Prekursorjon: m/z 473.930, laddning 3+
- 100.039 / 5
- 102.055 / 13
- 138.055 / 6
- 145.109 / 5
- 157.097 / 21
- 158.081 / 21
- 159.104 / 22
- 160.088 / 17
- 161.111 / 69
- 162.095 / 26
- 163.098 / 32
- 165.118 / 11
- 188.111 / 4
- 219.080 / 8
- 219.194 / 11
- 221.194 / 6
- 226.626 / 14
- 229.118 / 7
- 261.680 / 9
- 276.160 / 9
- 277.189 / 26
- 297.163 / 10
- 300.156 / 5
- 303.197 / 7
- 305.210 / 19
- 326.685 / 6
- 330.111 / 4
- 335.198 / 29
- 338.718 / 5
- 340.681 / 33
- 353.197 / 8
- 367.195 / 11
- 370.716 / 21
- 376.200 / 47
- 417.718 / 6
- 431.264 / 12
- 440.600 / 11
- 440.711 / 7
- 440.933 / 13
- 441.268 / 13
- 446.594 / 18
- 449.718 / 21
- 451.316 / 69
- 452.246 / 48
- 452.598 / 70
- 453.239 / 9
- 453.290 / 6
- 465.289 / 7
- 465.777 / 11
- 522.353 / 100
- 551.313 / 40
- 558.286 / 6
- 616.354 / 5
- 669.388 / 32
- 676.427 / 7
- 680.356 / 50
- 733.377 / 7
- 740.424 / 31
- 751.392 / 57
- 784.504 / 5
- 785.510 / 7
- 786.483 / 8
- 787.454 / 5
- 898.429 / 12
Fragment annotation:
451.316: y1 +K[+304.2054]
522.353: y2 +A
261.680: y2(2+)
669.388: y3 +M[+15.9949]
335.198: y3(2+)
740.424: y4 +A
370.716: y4(2+)
452.246: b1 +[+304.2054]-M[+15.9949]
551.313: b2 +V
680.356: b3 +E
751.392: b4 +A
898.429: b5 +M[+15.9949]
303.197: y3-CH4SO(2+)
326.685: y3-NH3(2+)
676.427: y4-CH4SO
338.718: y4-CH4SO(2+)
616.354: b3-CH4SO
733.377: b4-H2O
452.598: p-CH4SO(3+)
219.080: int AM[+15.9949]
229.118: int VE
300.156: int VEA
102.055: imm(E)
305.210: tag ion
Leading candidate: [+304.2054]-M[+15.9949]VEAM[+15.9949]AK[+304.2054]
P(correct): 99%
Alternatives: nothing close
Mods: an iTRAQ 8-plex tag on the N-terminus, oxidation on M1, oxidation on M5 and an iTRAQ 8-plex tag on K7
Molecular formula: C46[13C]14H106N14[15N]2O18S2
Explained intensity: 53%
Backbone bonds with an ion: 6 of 6
From protein: Phosphomannomutase (PTTT1_LOCUS18831, A0A8J9SUG9)
Protein positions: 42-48
Protein's organism: Phaeodactylum tricornutum
Neutral mass: 1418.768 Da

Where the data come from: Organism of origin: Phaeodactylum tricornutum. Digestion was done with trypsin. The data come from LTQ Orbitrap Velos.